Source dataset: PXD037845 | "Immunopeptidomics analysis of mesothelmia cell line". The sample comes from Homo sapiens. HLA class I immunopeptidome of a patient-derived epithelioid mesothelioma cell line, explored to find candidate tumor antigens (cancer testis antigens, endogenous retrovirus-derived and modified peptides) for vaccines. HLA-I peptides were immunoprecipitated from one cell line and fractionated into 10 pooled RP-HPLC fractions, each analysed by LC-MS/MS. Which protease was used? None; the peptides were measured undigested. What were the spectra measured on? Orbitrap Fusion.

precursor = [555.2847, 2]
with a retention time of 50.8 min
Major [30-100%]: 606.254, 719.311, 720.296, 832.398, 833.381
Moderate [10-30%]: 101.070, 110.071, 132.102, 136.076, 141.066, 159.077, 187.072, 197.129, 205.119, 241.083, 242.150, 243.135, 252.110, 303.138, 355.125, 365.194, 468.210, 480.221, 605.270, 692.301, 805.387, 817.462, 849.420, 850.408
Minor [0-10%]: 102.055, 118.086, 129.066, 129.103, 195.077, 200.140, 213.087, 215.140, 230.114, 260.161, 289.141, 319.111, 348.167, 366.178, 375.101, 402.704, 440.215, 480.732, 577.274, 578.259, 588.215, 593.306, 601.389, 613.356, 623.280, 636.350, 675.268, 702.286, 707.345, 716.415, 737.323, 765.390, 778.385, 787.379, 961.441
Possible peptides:
#1 QEDIHNLQL (0.99)
Matched intensity: 65%
Bond coverage: 4 of 8
Source protein: Centromere protein F (CENPF, P49454)
Protein's organism: Homo sapiens
Residues whose order the peaks leave open: Q1-H5
Interpreted peaks: {"a1": 101.07, "immonium E": 102.06, "immonium H": 110.07, "y1": 132.10, "a2": 230.11, "b2-NH3": 241.08, "y2-H2O": 242.15, "y2-NH3": 243.14, "internal HN": 252.11, "y2": 260.16, "b5-H2O 2+": 303.14, "b3-H2O": 355.13, "internal IHN": 365.19, "internal DIH": 366.18, "b4-H2O": 468.21, "internal DIHN": 480.22, "b8-H2O 2+": 480.73, "b5-H2O": 605.27, "b5-NH3": 606.25, "b5": 623.28, "b6-H2O": 719.31, "b6-NH3": 720.30, "b6": 737.32, "b7-H2O": 832.40, "b7-NH3": 833.38, "b7": 850.41, "b8-NH3": 961.44}